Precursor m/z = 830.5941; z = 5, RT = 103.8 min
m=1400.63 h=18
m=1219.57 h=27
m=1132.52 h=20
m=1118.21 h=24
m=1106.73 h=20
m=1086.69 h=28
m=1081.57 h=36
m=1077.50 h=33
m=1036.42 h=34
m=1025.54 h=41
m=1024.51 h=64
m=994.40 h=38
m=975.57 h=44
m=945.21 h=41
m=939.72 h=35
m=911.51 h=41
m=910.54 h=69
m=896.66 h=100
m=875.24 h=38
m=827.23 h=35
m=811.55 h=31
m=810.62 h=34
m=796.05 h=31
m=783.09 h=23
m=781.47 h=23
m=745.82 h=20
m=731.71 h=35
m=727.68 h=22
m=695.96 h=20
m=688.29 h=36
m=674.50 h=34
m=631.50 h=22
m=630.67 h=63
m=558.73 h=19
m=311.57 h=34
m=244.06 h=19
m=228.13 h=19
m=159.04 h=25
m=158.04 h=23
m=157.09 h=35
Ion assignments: 688.29 y10++ | 745.82 y11++ | 810.62 y12++ | 1024.51 y16++ | 674.50 b11++ | 781.47 b13++ | 896.66 b15++ | 945.21 b16++ | 994.40 b17++ | 157.09 y1-H2O+ | 159.04 imm(W)
Possible identities:
1. FIPRHPDELELDVDDPVLVEAEEDDFWFRGFNMR at M+1 (confidence 35%)
Precursor neutral mass: 4147.934 Da (M+1 peak)

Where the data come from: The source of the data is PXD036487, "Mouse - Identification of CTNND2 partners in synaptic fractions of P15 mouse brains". Source species: Mus musculus. Recorded for this sample: strain: Swiss; material: brain synaptic membrane fraction; time: postnatal day 15. Proteins were proteolysed with trypsin. The mass spectrometer used was Orbitrap Fusion, with HCD as the fragmentation method. Fragments were measured at unit resolution, so match them within 0.5 m/z.